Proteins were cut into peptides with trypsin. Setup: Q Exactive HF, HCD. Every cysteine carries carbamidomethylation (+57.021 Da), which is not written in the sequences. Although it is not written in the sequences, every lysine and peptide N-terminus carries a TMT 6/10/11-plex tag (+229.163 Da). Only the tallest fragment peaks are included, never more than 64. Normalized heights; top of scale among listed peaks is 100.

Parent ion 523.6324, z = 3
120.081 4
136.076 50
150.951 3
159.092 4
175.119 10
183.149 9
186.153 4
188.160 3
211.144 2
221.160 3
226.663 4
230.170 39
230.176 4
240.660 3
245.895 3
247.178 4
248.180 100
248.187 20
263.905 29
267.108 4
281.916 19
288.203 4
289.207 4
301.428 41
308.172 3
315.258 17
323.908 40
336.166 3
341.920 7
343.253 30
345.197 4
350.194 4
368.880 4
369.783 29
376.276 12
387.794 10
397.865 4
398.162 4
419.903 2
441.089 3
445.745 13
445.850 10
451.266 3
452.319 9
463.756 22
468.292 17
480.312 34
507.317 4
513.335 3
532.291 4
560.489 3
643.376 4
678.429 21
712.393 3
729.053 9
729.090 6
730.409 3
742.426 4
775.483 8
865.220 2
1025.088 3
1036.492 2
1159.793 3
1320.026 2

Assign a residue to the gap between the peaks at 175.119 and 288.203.
They sit 113.084 apart, and that matches leucine or isoleucine (L/I) (residue mass 113.084).

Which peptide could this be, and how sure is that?
1) IHYSPPLPM[+15.9949]LR (very strong)

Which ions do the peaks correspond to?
[(175.119, "y1+"), (288.203, "y2+"), (532.291, "y4+"), (742.426, "y6+"), (463.756, "y8++"), (343.253, "b1+"), (480.312, "b2+"), (240.660, "b2++"), (643.376, "b3+"), (730.409, "b4+"), (468.292, "y4-CH4SO+"), (678.429, "y6-CH4SO+"), (775.483, "y7-CH4SO+"), (712.393, "b4-H2O+"), (315.258, "a1+"), (452.319, "a2+"), (136.076, "immonium Y"), (230.170, "whole tag")]

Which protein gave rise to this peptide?
Amine oxidase [flavin-containing] B (Maob, Q8BW75), residues 272 to 282.